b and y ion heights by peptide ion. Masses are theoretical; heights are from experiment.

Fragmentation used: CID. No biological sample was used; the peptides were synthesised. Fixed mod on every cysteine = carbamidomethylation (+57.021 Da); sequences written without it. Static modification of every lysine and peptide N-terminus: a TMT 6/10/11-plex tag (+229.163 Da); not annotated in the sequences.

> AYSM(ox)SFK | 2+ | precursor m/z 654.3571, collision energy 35
301.207 : 56 (b1); 376.276 : 36 (y1); 379.209 : 3 (y4^2); 422.725 : 3 (y5^2); 464.271 : 53 (b2); 504.257 : 5 (y6^2); 523.344 : 65 (y2); 551.303 : 36 (b3); 610.376 : 100 (y3); 698.338 : 13 (b4);
757.412 : 14 (y4); 785.370 : 15 (b5); 844.444 : 35 (y5); 932.439 : 19 (b6); 1007.507 : 46 (y6)

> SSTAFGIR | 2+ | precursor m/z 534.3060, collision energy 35
175.119 : 36 (y1); 288.203 : 2 (y2); 317.202 : 12 (b1); 345.224 : 7 (y3); 376.208 : 32 (y7^2); 404.234 : 8 (b2); 492.293 : 36 (y4); 505.282 : 18 (b3); 563.330 : 27 (y5); 576.319 : 35 (b4);
664.378 : 13 (y6); 723.387 : 56 (b5); 751.410 : 21 (y7); 780.409 : 100 (b6); 893.493 : 58 (b7)

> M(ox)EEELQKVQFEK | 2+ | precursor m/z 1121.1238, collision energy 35
376.276 : 75 (y1); 377.206 : 17 (b1); 505.318 : 44 (y2); 506.248 : 15 (b2); 618.889 : 7 (y6^2); 635.291 : 14 (b3); 652.387 : 68 (y3); 681.871 : 4 (b7^2); 682.919 : 13 (y7^2); 731.405 : 6 (b8^2);
739.461 : 51 (y8^2); 764.333 : 47 (b4); 780.445 : 100 (y4); 795.434 : 20 (b9^2); 803.982 : 35 (y9^2); 868.503 : 82 (y10^2); 877.417 : 15 (b5); 879.514 : 91 (y5); 933.025 : 24 (y11^2); 933.490 : 81 (b11^2);
1005.476 : 23 (b6); 1236.772 : 58 (y6); 1362.734 : 26 (b7); 1364.830 : 42 (y7); 1461.802 : 37 (b8); 1477.914 : 42 (y8); 1589.861 : 24 (b9); 1606.957 : 31 (y9); 1736.000 : 18 (y10); 1736.929 : 28 (b10);
1865.042 : 12 (y11); 1865.972 : 36 (b11)